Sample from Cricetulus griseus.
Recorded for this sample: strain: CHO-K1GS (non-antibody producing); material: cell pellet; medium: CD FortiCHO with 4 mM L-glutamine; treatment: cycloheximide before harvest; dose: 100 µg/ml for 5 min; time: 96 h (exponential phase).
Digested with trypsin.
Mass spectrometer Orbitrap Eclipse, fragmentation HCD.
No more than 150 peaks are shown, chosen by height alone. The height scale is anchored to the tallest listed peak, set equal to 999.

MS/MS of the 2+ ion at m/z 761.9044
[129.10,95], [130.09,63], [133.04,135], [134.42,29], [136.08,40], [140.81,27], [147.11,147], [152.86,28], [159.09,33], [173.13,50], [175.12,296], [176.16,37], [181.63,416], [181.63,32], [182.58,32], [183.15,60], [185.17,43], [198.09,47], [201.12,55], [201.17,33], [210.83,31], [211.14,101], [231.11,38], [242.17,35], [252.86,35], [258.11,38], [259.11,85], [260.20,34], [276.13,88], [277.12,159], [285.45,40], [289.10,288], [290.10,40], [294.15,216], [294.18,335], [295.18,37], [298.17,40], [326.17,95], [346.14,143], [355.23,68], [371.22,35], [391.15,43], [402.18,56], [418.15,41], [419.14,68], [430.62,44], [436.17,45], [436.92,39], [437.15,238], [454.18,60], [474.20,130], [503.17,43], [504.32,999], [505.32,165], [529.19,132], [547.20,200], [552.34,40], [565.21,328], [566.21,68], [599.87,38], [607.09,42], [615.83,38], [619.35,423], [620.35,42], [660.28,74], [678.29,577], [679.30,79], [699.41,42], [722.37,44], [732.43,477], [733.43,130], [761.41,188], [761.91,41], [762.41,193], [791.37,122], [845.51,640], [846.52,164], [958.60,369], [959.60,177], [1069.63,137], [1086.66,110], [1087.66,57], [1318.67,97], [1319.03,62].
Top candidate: FC(cam)QELIKQSELK - 85%; alternatively FQC(cam)ELIKQSELK - 10%
The peaks leave doubt about the order of one residue pair.
Mods: carbamidomethylation on C2 | Calculated monoisotopic mass: 1521.7861 Da | Error: +5.3 ppm | Explained intensity: 39% | Cleavages seen: 6 of 11 | Species: Cricetulus griseus
Fragment ions for the first candidate:
147.11  y1
260.20  y2
732.43  y6
845.51  y7
958.60  y8
436.17  b3
565.21  b4
678.29  b5
791.37  b6
129.10  y1-H2O
130.09  y1-NH3
1069.63  y9-H2O
418.15  b3-H2O
419.14  b3-NH3
547.20  b4-H2O
660.28  b5-H2O
133.04  imm(C(cam))
566.21  b4 iso1
679.30  b5 iso1
733.43  y6 iso1
846.52  y7 iso1
959.60  y8 iso1